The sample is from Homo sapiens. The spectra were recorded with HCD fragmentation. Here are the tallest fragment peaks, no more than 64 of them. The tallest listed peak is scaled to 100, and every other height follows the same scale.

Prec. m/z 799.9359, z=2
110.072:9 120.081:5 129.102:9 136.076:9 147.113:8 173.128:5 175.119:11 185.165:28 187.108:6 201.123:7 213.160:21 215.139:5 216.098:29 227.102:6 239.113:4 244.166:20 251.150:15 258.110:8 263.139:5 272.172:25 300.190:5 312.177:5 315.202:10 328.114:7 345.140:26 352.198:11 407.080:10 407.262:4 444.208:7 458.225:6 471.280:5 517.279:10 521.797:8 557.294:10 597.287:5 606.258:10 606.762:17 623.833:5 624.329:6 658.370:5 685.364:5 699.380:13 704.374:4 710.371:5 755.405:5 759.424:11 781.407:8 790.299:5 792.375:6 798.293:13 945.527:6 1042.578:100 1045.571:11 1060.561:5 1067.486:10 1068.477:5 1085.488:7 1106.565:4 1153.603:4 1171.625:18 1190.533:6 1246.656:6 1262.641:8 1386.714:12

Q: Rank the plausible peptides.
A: VLSQEPSVTETIAPK (0.99)

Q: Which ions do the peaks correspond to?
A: y1-H2O+ = 129.102, y1+ = 147.113, a2+ = 185.165, b2+ = 213.160, y2+ = 244.166, b3+ = 300.190, y3+ = 315.202, SQE internal = 345.140, LSQE internal = 458.225, y10++ = 521.797, b5+ = 557.294, y6+ = 658.370, y7+ = 759.424, y9+ = 945.527, y10+ = 1042.578, y11-H2O+ = 1153.603, y11+ = 1171.625, y13+ = 1386.714

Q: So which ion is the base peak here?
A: At m/z 1042.578: y10+, corresponding to the last 10 residues (PSVTETIAPK), charge 1+.